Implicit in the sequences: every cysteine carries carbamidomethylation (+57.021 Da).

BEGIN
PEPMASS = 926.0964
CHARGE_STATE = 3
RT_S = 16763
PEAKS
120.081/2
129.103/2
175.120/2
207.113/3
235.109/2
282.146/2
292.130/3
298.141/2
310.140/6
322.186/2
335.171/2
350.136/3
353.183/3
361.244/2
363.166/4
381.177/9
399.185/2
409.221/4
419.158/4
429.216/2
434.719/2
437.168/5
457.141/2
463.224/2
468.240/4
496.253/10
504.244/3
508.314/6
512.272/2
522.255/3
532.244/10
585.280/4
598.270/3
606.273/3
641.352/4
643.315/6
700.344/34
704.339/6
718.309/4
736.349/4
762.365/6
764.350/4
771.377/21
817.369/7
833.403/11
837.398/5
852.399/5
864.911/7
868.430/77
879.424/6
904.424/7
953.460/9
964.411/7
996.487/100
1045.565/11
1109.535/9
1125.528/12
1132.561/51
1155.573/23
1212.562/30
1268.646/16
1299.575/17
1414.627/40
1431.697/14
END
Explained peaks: 175.120 = y1, 322.186 = y2, 409.221 = y3, 496.253 = y4, 643.315 = y5, 700.344 = y6, 771.377 = y7, 868.430 = y8, 434.719 = y8^2, 463.224 = y9^2, 996.487 = y10, 1125.528 = y11, 1212.562 = y12, 1299.575 = y13, 1414.627 = y14, 235.109 = b2, 350.136 = b3, 437.168 = b4, 764.350 = b7, 598.270 = y12-17^2, 419.158 = b4-18, 532.244 = b5-18, 817.369 = b8-18, 207.113 = a2, 736.349 = a7, 292.130 = int(GFS), 363.166 = int(AGFS), 120.081 = imm F
Candidates:
1. SFDSIVDALQQSADSSEAGPAGFSSFR, very strong, 99%
Modified residues: none
Precursor error: +1.8 ppm
Matched intensity: 62%
Neutral mass: 2775.267 Da
Stretches of unproven order: S1-F2, I5-D7, A8-A13

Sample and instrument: Species in the dataset: Homo sapiens and Toxoplasma gondii RH. Sample details: strain: RH AP2XII-1 mAID / AP2XI-2 mAID; material: infected human foreskin fibroblast cells; genotype: AP2XII-1 and AP2XI-2 conditional double knockdown (auxin-inducible degron); treatment: indole-3-acetic acid (AP2 depletion); time: 48 h; medium: DMEM with 10% fetal bovine serum. Proteolysis was carried out with trypsin. These spectra were measured on Q Exactive HF.